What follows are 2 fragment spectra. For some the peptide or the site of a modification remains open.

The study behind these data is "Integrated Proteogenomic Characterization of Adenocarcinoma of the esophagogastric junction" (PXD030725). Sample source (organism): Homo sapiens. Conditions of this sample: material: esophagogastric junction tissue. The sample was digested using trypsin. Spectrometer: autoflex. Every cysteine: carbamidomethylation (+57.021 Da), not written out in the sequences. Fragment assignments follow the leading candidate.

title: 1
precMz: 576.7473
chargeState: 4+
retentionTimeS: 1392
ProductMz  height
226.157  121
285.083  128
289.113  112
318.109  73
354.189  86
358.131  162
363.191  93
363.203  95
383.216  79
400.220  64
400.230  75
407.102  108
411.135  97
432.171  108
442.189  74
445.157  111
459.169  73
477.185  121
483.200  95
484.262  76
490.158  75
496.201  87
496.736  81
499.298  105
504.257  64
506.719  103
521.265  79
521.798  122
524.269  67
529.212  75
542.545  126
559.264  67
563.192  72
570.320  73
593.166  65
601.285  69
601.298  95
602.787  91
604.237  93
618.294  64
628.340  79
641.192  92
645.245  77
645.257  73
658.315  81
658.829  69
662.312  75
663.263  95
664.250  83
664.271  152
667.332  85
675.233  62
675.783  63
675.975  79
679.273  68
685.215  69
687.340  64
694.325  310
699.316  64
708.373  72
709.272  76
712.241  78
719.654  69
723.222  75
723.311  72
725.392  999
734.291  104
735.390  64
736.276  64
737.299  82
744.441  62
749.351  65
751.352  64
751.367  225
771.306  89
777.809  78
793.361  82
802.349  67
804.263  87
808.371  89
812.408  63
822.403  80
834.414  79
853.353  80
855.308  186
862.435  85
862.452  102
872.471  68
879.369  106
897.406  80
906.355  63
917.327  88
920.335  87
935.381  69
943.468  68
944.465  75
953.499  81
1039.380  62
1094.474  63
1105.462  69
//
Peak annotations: 400.23: y3 | 499.30: y4 | 628.34: y5 | 725.39: y6 | 363.20: y6++ | 862.45: y7 | 601.29: y10++ | 694.33: y11++ | 675.98: y16+++ | 804.26: b6 | 917.33: b7 | 459.17: b7++ | 708.37: y6-NH3 | 354.19: y6-H2O++ | 477.19: int. DSHH
Peptide call: MM[+15.9949]NHCNLWDSHHPEVPQR
How sure: about even, 55%
Close rivals: M[+15.9949]MNHCNLWDSHHPEVPQR - about even, 40%
Too few site-determining ions to place the modification firmly.
Protein's organism: Homo sapiens

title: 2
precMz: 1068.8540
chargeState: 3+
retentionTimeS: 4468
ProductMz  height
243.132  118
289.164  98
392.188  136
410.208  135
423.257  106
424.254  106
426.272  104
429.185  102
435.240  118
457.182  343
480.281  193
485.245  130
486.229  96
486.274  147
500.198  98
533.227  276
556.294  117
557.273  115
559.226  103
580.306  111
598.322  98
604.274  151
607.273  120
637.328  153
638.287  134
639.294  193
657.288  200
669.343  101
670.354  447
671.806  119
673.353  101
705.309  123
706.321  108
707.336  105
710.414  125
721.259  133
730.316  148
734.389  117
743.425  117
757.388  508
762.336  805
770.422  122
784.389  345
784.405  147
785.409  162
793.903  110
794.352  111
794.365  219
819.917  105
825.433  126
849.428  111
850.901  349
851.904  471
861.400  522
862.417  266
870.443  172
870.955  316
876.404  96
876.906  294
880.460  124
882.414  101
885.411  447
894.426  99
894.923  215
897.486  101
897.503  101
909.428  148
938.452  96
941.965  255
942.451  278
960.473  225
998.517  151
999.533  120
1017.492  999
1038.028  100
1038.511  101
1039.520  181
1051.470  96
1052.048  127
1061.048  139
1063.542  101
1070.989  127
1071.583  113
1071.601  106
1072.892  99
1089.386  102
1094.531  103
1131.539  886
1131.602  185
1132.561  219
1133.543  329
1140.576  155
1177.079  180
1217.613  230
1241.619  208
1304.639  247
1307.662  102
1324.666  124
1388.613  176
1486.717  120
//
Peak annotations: 289.16: y2 | 533.23: y4 | 604.27: y5 | 705.31: y6 | 762.34: y7 | 861.40: y8 | 960.47: y9 | 1017.49: y10 | 1217.61: y12 | 1304.64: y13 | 1324.67: y26++ | 486.23: b5 | 557.27: b6 | 670.35: b7 | 757.39: b8 | 1131.54: b12 | 1388.61: b14 | 942.45: y9-H2O | 457.18: int. PCAQ
Peptide call: PGLAM[+15.9949]ALSGSTEPCAQLSISSIGVVGTAEDNR
How sure: about even, 55%
Close rivals: P[+15.9949]GLAMALSGSTEPCAQLSISSIGVVGTAEDNR - about even, 40%
Too few site-determining ions to place the modification firmly.